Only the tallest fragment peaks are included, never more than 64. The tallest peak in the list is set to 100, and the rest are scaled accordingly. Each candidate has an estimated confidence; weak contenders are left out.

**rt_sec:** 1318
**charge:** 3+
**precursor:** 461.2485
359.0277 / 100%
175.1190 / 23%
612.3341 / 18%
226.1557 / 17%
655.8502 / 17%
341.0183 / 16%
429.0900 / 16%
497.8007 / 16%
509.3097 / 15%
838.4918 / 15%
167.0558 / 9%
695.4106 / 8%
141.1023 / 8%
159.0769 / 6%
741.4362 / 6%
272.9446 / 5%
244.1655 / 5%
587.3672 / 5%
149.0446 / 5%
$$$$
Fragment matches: 175.1190 is y1; 587.3672 is y6; 741.4362 is y8; 838.4918 is y9; 497.8007 is y10++; 612.3341 is y12++; 655.8502 is y13++; 159.0769 is b2
Sequence: ASNDRPPGAGGVKR, probability 0.99
Mods: none
Molecular formula: C56H96N22O19
Monoisotopic mass: 1380.7222 Da
Explained intensity: 34%
Bond coverage: 7 of 13
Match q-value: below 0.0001
Source protein: Adenylosuccinate synthetase isozyme 1 (ADSS1, A0A3Q2GSI4)
Residues: 28-41
Residues whose order the peaks leave open: N3-D4, P7-G8, A9-K13

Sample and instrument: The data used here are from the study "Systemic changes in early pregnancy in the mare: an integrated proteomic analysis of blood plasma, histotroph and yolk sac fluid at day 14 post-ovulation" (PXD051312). This one is from Equus caballus. Proteolytic enzyme: trypsin. Dissociation method: HCD.